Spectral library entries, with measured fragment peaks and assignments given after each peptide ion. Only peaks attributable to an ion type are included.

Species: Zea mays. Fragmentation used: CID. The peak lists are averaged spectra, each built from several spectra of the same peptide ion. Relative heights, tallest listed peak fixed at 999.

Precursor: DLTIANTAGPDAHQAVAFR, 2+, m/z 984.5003
330.161 423 b_3
393.217 371 y_3
425.234 320 b_4-H2O
443.242 404 b_4
492.287 158 y_4
496.265 180 b_5-H2O
514.282 272 b_5
563.321 261 y_5
628.320 166 b_6
691.379 347 y_6
711.357 255 b_7-H2O
712.351 203 b_7-NH3
727.854 248 y_14++
728.351 261 y_14++ isotope
729.364 535 b_7
763.370 352 y_15++
782.395 359 b_8-H2O
783.389 330 b_8-NH3
800.405 264 b_8
819.909 395 y_16++
828.439 319 y_7
839.417 142 b_9-H2O
840.407 183 b_9-NH3
857.425 285 b_9
858.417 133 b_9 isotope
870.438 234 y_17++
870.935 370 y_17++ isotope
899.473 310 y_8
975.482 437 precursor-H2O++
975.980 999 precursor-NH3++
1069.499 111 b_11
1111.555 343 y_10
1168.572 896 y_11
1239.605 300 y_12
1240.615 302 y_12 isotope
1340.661 178 y_13
1341.657 187 y_13 isotope
1454.702 149 y_14
Confidence: 99%